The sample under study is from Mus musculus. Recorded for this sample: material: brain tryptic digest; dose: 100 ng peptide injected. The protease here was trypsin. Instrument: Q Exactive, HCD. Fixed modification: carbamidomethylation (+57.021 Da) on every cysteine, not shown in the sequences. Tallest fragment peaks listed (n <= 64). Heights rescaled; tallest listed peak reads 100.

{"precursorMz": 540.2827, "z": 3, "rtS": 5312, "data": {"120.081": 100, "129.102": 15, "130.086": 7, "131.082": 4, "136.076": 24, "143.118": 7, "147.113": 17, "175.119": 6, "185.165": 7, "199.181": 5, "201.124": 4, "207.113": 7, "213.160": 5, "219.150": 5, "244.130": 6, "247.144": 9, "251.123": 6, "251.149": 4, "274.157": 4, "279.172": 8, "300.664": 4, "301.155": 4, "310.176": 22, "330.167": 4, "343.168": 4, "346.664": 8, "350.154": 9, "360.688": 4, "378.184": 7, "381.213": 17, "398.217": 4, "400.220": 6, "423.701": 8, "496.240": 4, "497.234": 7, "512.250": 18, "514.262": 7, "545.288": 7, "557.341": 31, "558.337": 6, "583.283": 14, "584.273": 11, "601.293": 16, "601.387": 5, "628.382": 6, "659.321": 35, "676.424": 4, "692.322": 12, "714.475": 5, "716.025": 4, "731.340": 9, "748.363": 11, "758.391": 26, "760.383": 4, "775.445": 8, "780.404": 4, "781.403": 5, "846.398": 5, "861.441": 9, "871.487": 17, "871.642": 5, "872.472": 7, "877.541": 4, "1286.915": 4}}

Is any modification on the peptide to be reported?
No.

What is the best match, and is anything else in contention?
1. DKGVNSFLVFMAYK (99%)

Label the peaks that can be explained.
147.113 is y1, 310.176 is y2, 381.213 is y3, 512.250 is y4, 659.321 is y5, 330.167 is y5++, 758.391 is y6, 871.487 is y7, 244.130 is b2, 301.155 is b3, 400.220 is b4, 514.262 is b5, 601.293 is b6, 748.363 is b7, 861.441 is b8, 129.102 is y1-H2O, 130.086 is y1-NH3, 497.234 is b5-NH3, 583.283 is b6-H2O, 584.273 is b6-NH3, 731.340 is b7-NH3, 545.288 is b10-H2O++, 185.165 is int. LV-CO, 213.160 is int. LV, 219.150 is int. VF-CO, 247.144 is int. VF, 350.154 is int. FMA, 378.184 is int. VFM, 120.081 is immonium F, 136.076 is immonium Y

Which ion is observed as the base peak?
The annotation at m/z 120.081 is immonium F, which stands for the immonium ion of phenylalanine.

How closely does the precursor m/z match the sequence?
That is an error of +2.3 ppm, since the calculated m/z is 540.2814.

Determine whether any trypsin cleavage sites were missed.
Missed after K2; count 1.